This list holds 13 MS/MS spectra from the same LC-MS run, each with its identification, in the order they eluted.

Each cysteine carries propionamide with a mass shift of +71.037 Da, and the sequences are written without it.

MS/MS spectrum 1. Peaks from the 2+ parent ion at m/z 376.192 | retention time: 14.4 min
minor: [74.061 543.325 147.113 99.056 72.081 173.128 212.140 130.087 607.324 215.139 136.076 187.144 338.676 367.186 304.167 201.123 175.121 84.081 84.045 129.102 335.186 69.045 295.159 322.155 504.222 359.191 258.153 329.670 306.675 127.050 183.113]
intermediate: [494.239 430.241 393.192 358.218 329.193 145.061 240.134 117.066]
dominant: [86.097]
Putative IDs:
1. GSLTAM[+15.9949]R (99%)
Modified residues: oxidation on M6 | Chemical formula: C29H54N10O11S | Species: Bos taurus
Peaks accounted for:
175.121	y_1
322.155	y_2
393.192	y_3
494.239	y_4
607.324	y_5
304.167	y_5^2
145.061	b_2
359.191	b_4
329.193	y_3-CH4SO
430.241	y_4-CH4SO
543.325	y_5-CH4SO
295.159	y_5-H2O^2
338.676	y_6-H2O^2
127.050	b_2-H2O
240.134	b_3-H2O
117.066	a_2
367.186	p-H2O^2
173.128	internal SL-CO
183.113	internal SL-H2O
187.144	internal LT-CO
201.123	internal SL
215.139	internal LT
74.061	imm(T)
86.097	imm(L/I)

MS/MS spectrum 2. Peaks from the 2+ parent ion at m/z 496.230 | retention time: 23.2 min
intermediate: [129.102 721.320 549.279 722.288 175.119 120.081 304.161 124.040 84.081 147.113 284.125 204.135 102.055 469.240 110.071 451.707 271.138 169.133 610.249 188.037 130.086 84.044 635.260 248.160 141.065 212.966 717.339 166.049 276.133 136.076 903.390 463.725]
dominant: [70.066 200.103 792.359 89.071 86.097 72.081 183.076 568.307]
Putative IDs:
1. AQAGDTSWR (90%)
Modified residues: none | Chemical formula: C41H62N14O15 | Species: Bos taurus
Peaks accounted for:
175.119	y_1
549.279	y_4
721.320	y_6
792.359	y_7
200.103	b_2
271.138	b_3
903.390	y_8-NH3
451.707	y_8-H2O^2
183.076	b_2-NH3
84.044	imm(Q-NH3)
Likely also present: KPDQVPVSSEDER, charge 3, m/z 495.91; its peaks: y_2 304.161, b_4 469.240, b_5 568.307, y_5 635.260, y_6 722.288

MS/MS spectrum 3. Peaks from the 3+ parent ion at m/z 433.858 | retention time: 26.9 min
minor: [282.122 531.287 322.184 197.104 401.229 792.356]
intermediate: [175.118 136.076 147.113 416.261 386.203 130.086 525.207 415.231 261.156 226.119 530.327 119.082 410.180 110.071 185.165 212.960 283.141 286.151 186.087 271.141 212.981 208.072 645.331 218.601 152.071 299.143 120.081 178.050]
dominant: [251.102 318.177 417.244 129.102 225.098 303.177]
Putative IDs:
1. DYTQM[+15.9949]NDLQR (99%)
Modified residues: oxidation on M5 | Chemical formula: C52H82N16O21S | Species: Bos taurus
Peaks accounted for:
175.118	y_1
303.177	y_2
416.261	y_3
531.287	y_4
645.331	y_5
792.356	y_6
286.151	y_2-NH3
251.102	a_2
136.076	imm(Y)

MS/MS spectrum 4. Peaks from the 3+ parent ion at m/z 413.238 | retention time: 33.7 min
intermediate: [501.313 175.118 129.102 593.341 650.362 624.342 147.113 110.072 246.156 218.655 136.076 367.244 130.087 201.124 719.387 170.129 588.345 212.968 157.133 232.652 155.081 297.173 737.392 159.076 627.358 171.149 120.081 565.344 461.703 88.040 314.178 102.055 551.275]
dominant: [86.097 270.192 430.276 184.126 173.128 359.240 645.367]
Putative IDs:
1. RIPPEGSAALAR (99%)
Modified residues: none | Chemical formula: C53H92N18O16 | Species: Bos taurus
Peaks accounted for:
175.118	y_1
246.156	y_2
359.240	y_3
430.276	y_4
501.313	y_5
588.345	y_6
645.367	y_7
270.192	b_2
367.244	b_3
184.126	b_3^2
232.652	b_4^2
593.341	b_5
297.173	b_5^2
650.362	b_6
737.392	b_7
627.358	y_7-H2O
719.387	b_7-H2O
565.344	a_5
159.076	internal SA
86.097	imm(L/I)
102.055	imm(E)

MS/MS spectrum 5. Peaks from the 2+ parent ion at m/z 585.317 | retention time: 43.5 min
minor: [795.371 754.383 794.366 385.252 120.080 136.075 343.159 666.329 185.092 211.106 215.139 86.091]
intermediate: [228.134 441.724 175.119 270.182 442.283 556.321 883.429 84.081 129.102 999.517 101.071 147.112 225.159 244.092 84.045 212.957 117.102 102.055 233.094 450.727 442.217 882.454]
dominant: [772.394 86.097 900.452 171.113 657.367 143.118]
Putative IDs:
1. GLVQDTNGPLR (99%)
Modified residues: none | Chemical formula: C49H84N16O17 | Species: Bos taurus
Peaks accounted for:
175.119	y_1
385.252	y_3
442.283	y_4
556.321	y_5
657.367	y_6
772.394	y_7
900.452	y_8
450.727	y_8^2
999.517	y_9
171.113	b_2
270.182	b_3
754.383	y_7-H2O
883.429	y_8-NH3
441.724	y_8-H2O^2
442.217	y_8-NH3^2
143.118	a_2
228.134	internal VQ
244.092	internal QD
343.159	internal VQD
84.045	imm(Q-NH3)
86.097	imm(L/I)
101.071	imm(Q)

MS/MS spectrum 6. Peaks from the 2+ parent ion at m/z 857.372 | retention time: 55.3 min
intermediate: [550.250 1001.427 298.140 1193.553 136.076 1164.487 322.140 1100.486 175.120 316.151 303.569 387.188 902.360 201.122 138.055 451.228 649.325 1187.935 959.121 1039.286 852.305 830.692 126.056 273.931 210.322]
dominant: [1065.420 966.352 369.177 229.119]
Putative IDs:
1. DLSAYVVNNADDM[+15.9949]DR (99%)
Modified residues: oxidation on M13 | Chemical formula: C69H108N20O29S | Species: Bos taurus
Peaks accounted for:
175.120	y_1
852.305	y_7
966.352	y_8
1065.420	y_9
1164.487	y_10
229.119	b_2
316.151	b_3
387.188	b_4
550.250	b_5
649.325	b_6
902.360	y_8-CH4SO
1001.427	y_9-CH4SO
298.140	b_3-H2O
369.177	b_4-H2O
201.122	a_2
322.140	internal SAY
136.076	imm(Y)

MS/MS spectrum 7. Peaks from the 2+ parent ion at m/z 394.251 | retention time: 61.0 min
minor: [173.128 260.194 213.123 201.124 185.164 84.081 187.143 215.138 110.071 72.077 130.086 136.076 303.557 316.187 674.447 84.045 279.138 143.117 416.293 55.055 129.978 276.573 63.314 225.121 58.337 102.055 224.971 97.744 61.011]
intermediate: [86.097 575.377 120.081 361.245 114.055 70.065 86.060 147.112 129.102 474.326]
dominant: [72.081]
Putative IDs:
1. [+42.0106]-AVTITLK (99%)
Modified residues: acetylation on the N-terminus | Chemical formula: C36H66N8O11 | Species: Bos taurus
Peaks accounted for:
147.112	y_1
260.194	y_2
361.245	y_3
474.326	y_4
575.377	y_5
674.447	y_6
114.055	b_1
213.123	b_2
129.102	y_1-H2O
130.086	y_1-NH3
86.060	a_1
173.128	internal VT-CO
187.143	internal TI-CO
201.124	internal VT
215.138	internal TI
316.187	internal TIT
72.081	imm(V)
84.081	imm(K-NH3)
86.097	imm(L/I)

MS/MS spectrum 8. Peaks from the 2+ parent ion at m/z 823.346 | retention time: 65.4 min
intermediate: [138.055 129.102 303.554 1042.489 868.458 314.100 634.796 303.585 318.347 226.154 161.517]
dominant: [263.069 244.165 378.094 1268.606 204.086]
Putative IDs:
1. M[+15.9949]DDPECYFNSLPK (90%)
Modified residues: oxidation on M1 | Chemical formula: C71H104N16O25S2
Peaks accounted for:
244.165	y_2
868.458	y_7
1042.489	y_8
1268.606	y_10
634.796	y_10^2
263.069	b_2
378.094	b_3
129.102	y_1-H2O
226.154	y_2-H2O

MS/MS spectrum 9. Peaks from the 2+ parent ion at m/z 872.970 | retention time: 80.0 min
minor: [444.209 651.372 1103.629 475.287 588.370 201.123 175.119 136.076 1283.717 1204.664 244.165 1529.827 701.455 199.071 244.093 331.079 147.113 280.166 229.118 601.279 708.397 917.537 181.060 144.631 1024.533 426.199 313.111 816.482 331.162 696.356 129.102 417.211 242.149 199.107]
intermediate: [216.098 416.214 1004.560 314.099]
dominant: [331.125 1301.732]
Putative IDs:
1. SQDIPTVSTDIINTLK (99%)
Modified residues: none | Chemical formula: C75H129N19O28 | Species: Bos taurus
Peaks accounted for:
147.113	y_1
475.287	y_4
588.370	y_5
701.455	y_6
816.482	y_7
917.537	y_8
1004.560	y_9
1103.629	y_10
1301.732	y_12
651.372	y_12^2
216.098	b_2
331.125	b_3
444.209	b_4
129.102	y_1-H2O
1283.717	y_12-H2O
199.071	b_2-NH3
313.111	b_3-H2O
314.099	b_3-NH3
426.199	b_4-H2O
416.214	a_4
199.107	internal PT
201.123	internal TV
229.118	internal DI
244.093	internal QD
601.279	internal PTVSTD

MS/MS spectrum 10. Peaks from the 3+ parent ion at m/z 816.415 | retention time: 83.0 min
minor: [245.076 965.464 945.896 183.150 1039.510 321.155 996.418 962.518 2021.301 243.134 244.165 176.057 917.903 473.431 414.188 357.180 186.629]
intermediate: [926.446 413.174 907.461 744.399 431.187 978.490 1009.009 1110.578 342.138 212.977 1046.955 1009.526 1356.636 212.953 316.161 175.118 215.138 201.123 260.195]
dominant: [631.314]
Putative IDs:
1. SGGSAAPPGSPVYLDLAYLPSGGSAR (90%)
Modified residues: none | Chemical formula: C108H167N29O36 | Species: Bos taurus
Peaks accounted for:
175.118	y_1
631.314	y_7
316.161	y_7^2
744.399	y_8
907.461	y_9
978.490	y_10
431.187	b_6
965.464	b_12
1356.636	b_15
342.138	b_5-H2O
413.174	b_6-H2O

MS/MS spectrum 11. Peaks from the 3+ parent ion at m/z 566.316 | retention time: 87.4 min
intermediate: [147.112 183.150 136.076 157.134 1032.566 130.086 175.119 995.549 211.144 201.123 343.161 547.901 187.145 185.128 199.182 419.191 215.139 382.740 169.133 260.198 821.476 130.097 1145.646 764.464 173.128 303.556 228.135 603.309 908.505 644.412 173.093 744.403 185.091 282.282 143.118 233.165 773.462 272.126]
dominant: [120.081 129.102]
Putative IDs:
1. IAPSSFVSSGPFLFIK (90%)
Modified residues: none | Chemical formula: C83H125N17O21 | Species: Bos taurus
Peaks accounted for:
147.112	y_1
260.198	y_2
764.464	y_6
382.740	y_6^2
821.476	y_7
908.505	y_8
995.549	y_9
185.128	b_2
603.309	b_6
129.102	y_1-H2O
130.086	y_1-NH3
157.134	a_2
343.161	internal APSS
419.191	internal PSSF
120.081	imm(F)

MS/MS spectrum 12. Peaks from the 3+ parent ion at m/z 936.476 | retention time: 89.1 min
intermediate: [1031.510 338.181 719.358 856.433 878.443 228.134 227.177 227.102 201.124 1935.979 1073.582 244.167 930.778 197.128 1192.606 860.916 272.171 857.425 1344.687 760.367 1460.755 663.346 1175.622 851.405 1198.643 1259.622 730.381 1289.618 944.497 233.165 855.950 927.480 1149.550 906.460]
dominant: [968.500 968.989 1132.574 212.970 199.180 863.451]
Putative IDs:
1. ILGEGM[+15.9949]AAIPEHIDVIYLHGFGWPR (90%)
Modified residues: oxidation on M6 | Chemical formula: C131H195N33O34S | Species: Bos taurus
Peaks accounted for:
272.171	y_2
719.358	y_6
856.433	y_7
1132.574	y_9
730.381	y_12^2
1935.979	y_16
968.500	y_16^2
227.177	b_2
1259.622	b_23-H2O^2
199.180	a_2

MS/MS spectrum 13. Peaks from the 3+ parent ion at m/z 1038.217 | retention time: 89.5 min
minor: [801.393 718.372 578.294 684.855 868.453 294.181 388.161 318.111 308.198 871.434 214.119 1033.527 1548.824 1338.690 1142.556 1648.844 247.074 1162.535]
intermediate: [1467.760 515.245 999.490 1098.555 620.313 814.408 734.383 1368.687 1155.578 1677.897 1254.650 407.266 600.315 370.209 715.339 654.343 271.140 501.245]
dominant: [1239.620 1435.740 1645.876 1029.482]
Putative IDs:
1. YSHLVDVGQVGVNVPIPVPLPMFSFTGSR (99%)
Modified residues: none | Chemical formula: C144H222N36O39S | Species: Bos taurus
Peaks accounted for:
801.393	y_7
1029.482	y_9
515.245	y_9^2
1142.556	y_10
1239.620	y_11
620.313	y_11^2
1338.690	y_12
1435.740	y_13
718.372	y_13^2
1548.824	y_14
1645.876	y_15
388.161	b_3
501.245	b_4
600.315	b_5
715.339	b_6
814.408	b_7
871.434	b_8
999.490	b_9
1098.555	b_10
1155.578	b_11
578.294	b_11^2
1254.650	b_12
1368.687	b_13
684.855	b_13^2
1467.760	b_14
734.383	b_14^2
1677.897	b_16
214.119	internal VN
271.140	internal GVN
294.181	internal PVP
308.198	internal PIP
370.209	internal VGVN
407.266	internal VPIP

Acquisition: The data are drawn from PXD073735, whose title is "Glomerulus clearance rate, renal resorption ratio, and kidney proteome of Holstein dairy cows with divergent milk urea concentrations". This one is from Bos taurus. The sample: strain: German Holstein; material: kidney cortex and medulla; medium: total mixed ration, 15% crude protein. Proteolysis was carried out with trypsin. For these measurements the instrument was Q Exactive HF.